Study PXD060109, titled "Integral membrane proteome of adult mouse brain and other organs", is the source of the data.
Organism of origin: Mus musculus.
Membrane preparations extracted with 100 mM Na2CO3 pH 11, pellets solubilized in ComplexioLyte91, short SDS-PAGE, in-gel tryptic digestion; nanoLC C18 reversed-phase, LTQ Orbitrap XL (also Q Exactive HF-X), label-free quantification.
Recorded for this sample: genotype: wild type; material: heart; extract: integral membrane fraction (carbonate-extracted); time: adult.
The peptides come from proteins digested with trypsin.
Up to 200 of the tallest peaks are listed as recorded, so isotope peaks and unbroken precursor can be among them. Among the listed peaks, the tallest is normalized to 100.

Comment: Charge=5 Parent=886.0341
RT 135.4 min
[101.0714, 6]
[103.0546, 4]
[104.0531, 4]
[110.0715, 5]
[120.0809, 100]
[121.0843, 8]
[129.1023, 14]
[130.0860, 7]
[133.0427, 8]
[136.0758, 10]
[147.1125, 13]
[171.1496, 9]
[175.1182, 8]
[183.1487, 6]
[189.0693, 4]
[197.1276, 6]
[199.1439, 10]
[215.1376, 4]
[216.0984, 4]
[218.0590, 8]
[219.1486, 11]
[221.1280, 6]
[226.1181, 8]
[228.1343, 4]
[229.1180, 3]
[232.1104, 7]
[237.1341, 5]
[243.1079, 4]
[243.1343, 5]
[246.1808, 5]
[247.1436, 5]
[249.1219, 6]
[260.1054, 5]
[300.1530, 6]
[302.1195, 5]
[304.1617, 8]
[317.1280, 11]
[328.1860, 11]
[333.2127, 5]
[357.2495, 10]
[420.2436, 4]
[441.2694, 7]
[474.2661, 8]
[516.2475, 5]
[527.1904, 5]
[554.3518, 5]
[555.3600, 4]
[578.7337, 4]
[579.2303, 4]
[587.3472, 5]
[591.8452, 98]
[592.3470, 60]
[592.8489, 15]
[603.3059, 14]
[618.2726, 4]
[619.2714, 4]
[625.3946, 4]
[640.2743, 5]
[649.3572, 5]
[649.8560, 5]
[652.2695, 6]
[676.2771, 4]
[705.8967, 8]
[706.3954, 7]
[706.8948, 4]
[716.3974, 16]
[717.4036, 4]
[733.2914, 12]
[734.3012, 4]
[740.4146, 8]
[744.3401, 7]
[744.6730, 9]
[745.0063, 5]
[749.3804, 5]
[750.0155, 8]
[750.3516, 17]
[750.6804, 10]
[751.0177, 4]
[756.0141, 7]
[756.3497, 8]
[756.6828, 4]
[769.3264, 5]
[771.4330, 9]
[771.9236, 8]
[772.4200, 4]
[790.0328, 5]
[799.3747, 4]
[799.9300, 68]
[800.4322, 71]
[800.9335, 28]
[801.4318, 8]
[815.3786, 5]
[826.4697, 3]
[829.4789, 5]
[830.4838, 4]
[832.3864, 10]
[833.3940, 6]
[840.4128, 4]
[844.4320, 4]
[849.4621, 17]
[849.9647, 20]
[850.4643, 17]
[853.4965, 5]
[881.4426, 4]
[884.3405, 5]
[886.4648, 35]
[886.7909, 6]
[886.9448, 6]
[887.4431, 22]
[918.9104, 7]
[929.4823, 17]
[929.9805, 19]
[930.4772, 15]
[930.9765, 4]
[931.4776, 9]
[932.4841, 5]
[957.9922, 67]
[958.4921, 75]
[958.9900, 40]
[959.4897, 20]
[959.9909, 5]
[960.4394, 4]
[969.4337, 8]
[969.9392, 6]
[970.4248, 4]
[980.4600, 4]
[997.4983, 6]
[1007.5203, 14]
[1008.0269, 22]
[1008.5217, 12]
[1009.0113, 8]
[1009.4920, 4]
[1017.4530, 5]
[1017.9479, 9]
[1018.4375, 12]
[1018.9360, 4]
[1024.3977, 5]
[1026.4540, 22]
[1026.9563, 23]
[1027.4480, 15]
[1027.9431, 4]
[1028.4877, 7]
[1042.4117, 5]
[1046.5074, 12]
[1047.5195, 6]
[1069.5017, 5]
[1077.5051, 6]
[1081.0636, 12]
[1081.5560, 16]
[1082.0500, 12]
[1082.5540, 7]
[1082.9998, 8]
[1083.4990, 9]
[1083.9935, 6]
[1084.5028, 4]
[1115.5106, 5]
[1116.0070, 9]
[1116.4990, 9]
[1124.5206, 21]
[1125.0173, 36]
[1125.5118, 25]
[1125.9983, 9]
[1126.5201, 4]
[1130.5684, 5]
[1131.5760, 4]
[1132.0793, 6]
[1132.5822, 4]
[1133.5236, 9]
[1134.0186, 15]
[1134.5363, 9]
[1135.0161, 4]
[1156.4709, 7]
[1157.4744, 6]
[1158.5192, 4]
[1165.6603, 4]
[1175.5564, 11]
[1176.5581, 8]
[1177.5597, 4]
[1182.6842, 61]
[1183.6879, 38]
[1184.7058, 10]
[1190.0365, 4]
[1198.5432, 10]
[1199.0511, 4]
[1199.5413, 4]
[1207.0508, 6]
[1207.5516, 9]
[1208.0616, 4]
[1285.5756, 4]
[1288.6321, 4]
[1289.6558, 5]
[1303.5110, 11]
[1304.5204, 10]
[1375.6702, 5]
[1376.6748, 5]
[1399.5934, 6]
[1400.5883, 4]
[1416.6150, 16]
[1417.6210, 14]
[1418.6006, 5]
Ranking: {"EEMHLEDSANFIKYETNLTFVGC(+57.02)VGMLDPPRIEVASSVK": "99%"}
Mods: carbamidomethylation on C23
Theoretical neutral mass: 4425.1331 Da
Precursor mass error: +0.2 ppm
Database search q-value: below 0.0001
Protein: Sarcoplasmic/endoplasmic reticulum calcium ATPase 2 (Atp2a2, O55143)
Location: 573-611
Species: Mus musculus
Residues whose order the peaks leave open: E1-H4, S8-A9, K13-E15, G25-M26, P29-A35
Identified fragments:
immonium M	104.0531
immonium H	110.0715
immonium F	120.0809
immonium F M+1	121.0843
y(1)-H2O	129.1023
y(1)-NH3	130.0860
immonium C(cam)	133.0427
immonium Y	136.0758
y(1)	147.1125
internal GM	189.0693
internal LT-H2O	197.1276
internal LT	215.1376
internal TN	216.0984
internal GC(+57.02)	218.0590
internal FV-CO	219.1486
internal TF-CO	221.1280
internal NL	228.1343
internal LD	229.1180
internal C(+57.02)V-CO	232.1104
internal LE	243.1343
y(2)	246.1808
internal FV	247.1436
internal TF	249.1219
internal C(+57.02)V	260.1054
internal EVA	300.1530
internal VGC(+57.02)	317.1280
y(3)	333.2127
y(4)	420.2436
b(4)	527.1904
b(10)²⁺	578.7337
b(10)²⁺ M+1	579.2303
y(11)²⁺	591.8452
y(11)²⁺ M+1	592.3470
y(11)²⁺ M+2	592.8489
b(5)	640.2743
y(12)²⁺	649.3572
y(12)²⁺ M+1	649.8560
b(11)²⁺	652.2695
y(13)²⁺	705.8967
y(13)²⁺ M+1	706.3954
y(13)²⁺ M+2	706.8948
b(19)³⁺	756.0141
b(19)³⁺ M+1	756.3497
b(19)³⁺ M+2	756.6828
b(6)	769.3264
y(15)²⁺	799.9300
y(15)²⁺ M+1	800.4322
y(15)²⁺ M+2	800.9335
y(15)²⁺ M+3	801.4318
y(16)²⁺	849.4621
y(16)²⁺ M+1	849.9647
y(16)²⁺ M+2	850.4643
b(7)	884.3405
b(15)²⁺	918.9104
y(17)²⁺	929.4823
y(17)²⁺ M+1	929.9805
y(17)²⁺ M+2	930.4772
y(17)²⁺ M+3	930.9765
y(18)²⁺	957.9922
y(18)²⁺ M+1	958.4921
y(18)²⁺ M+2	958.9900
y(18)²⁺ M+3	959.4897
b(16)²⁺	969.4337
b(16)²⁺ M+1	969.9392
y(19)²⁺	1007.5203
y(19)²⁺ M+1	1008.0269
y(19)²⁺ M+2	1008.5217
b(17)-H2O²⁺	1017.4530
b(17)-NH3²⁺	1017.9479
b(9)-H2O	1024.3977
b(17)²⁺	1026.4540
b(17)²⁺ M+1	1026.9563
b(9)	1042.4117
y(20)²⁺	1081.0636
y(20)²⁺ M+1	1081.5560
y(20)²⁺ M+2	1082.0500
y(20)²⁺ M+3	1082.5540
b(18)²⁺	1082.9998
b(18)²⁺ M+1	1083.4990
b(18)²⁺ M+2	1083.9935
b(18)²⁺ M+3	1084.5028
b(19)-H2O²⁺	1124.5206
b(19)-NH3²⁺	1125.0173
b(19)-NH3²⁺ M+1	1125.5118
b(19)²⁺	1133.5236
b(19)²⁺ M+1	1134.0186
b(10)	1156.4709
b(10) M+1	1157.4744
y(11)-NH3	1165.6603
y(11)	1182.6842
y(11) M+1	1183.6879
b(20)-NH3²⁺	1198.5432
b(20)-NH3²⁺ M+1	1199.0511
b(20)²⁺	1207.0508
b(20)²⁺ M+1	1207.5516
b(20)²⁺ M+2	1208.0616
b(11)	1303.5110
b(11) M+1	1304.5204
b(12)-NH3	1399.5934
b(12)-NH3 M+1	1400.5883
b(12)	1416.6150
b(12) M+1	1417.6210